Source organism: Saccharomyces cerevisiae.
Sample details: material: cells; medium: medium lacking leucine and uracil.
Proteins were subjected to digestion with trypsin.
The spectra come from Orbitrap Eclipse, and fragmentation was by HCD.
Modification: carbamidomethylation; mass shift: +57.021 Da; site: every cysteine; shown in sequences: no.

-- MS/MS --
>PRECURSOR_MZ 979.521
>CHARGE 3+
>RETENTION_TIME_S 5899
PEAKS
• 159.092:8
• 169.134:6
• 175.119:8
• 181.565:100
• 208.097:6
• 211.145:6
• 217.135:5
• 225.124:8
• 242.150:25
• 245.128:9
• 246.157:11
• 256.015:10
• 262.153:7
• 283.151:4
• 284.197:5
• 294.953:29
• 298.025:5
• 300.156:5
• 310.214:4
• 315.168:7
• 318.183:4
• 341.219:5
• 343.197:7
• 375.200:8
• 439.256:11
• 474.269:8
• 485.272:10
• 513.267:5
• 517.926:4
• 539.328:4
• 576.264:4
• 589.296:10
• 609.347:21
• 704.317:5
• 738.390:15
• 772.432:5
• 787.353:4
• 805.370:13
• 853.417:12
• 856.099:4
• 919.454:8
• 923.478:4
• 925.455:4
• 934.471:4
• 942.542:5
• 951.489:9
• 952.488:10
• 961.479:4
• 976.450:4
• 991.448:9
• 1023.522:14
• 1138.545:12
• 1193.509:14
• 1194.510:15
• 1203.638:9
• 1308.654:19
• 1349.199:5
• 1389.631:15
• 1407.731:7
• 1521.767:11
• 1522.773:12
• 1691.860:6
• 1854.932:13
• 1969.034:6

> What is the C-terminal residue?
R, that is, arginine.

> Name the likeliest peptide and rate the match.
LQTSTPIVEIYK(+42.01)NVK(+42.01)DAVDEPLHSR (0.90)

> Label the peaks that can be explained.
175.119 (y1), 225.124 (b2-NH3), 242.150 (b2), 262.153 (y2), 310.214 (internal-PIV), 343.197 (b3), 439.256 (internal-PIVE), 513.267 (b5-H2O), 609.347 (y5), 738.390 (y6), 853.417 (y7), 919.454 (y15-NH3++), 934.471 (y8-H2O), 952.488 (y8), 1023.522 (y9), 1138.545 (y10), 1203.638 (y20++), 1308.654 (y11), 1407.731 (y12), 1521.767 (y13), 1522.773 (y13 isotope), 1691.860 (y14), 1854.932 (y15)

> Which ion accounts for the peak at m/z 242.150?
The signal at m/z 242.150 corresponds to b2, namely the first 2 residues (LQ), charge 1+.

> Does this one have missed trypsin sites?
Missed sites: 0.

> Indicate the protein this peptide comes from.
1-phosphatidylinositol 3-phosphate 5-kinase FAB1 (FAB1, P34756), residues 1687 to 1711.